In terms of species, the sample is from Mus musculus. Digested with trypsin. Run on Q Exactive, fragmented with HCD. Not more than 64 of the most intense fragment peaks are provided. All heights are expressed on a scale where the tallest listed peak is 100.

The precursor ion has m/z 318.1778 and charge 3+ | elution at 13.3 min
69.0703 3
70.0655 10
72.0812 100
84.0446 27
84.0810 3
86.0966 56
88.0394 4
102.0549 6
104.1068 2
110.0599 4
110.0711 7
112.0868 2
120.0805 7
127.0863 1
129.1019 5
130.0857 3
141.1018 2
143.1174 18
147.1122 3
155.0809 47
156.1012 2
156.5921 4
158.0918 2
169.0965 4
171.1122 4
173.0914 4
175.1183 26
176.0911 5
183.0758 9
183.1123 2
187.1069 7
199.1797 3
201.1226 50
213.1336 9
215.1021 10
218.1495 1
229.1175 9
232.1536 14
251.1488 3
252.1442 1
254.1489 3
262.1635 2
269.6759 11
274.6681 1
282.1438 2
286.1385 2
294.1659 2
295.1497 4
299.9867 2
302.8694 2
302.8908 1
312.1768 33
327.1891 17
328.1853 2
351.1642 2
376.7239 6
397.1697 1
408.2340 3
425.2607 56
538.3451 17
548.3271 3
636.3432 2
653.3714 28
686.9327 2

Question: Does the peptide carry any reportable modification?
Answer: No, none.

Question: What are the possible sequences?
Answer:
#1 EAVDILHR: 0.99

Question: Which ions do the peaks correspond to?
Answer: 72.0812 is Imm-V, 84.0446 is Imm-E-H2O, 86.0966 is Imm-L/I, 88.0394 is Imm-D, 102.0549 is a1, 110.0711 is Imm-H, 112.0868 is Imm-R-NH3, 143.1174 is AV-CO internal, 156.5921 is y2^2, 158.0918 is y1-NH3, 171.1122 is AV internal, 173.0914 is a2, 175.1183 is y1, 183.0758 is b2-H2O, 187.1069 is VD-CO internal, 201.1226 is DI-CO internal, 213.1336 is y3^2, 215.1021 is VD internal, 229.1175 is DI internal, 251.1488 is LH internal, 269.6759 is y4^2, 282.1438 is b3-H2O, 286.1385 is AVD internal, 294.1659 is y2-H2O, 295.1497 is y2-NH3, 312.1768 is y2, 327.1891 is y5^2, 328.1853 is VDI internal, 376.7239 is y6^2, 397.1697 is b4-H2O, 408.2340 is y3-NH3, 425.2607 is y3, 538.3451 is y4, 636.3432 is y5-NH3, 653.3714 is y5

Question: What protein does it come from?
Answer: Coiled-coil domain-containing protein 141 (Ccdc141, E9Q8Q6), residues 1046 to 1053.

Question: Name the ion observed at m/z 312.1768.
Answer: Assignment for m/z 312.1768: y2, i.e. the last 2 residues (HR), charge 1+.

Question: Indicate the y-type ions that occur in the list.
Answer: y1, y2, y3, y4, y5 and y6.

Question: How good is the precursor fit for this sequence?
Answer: The calculated m/z equals 318.1785; accordingly, the error equals -2.3 ppm.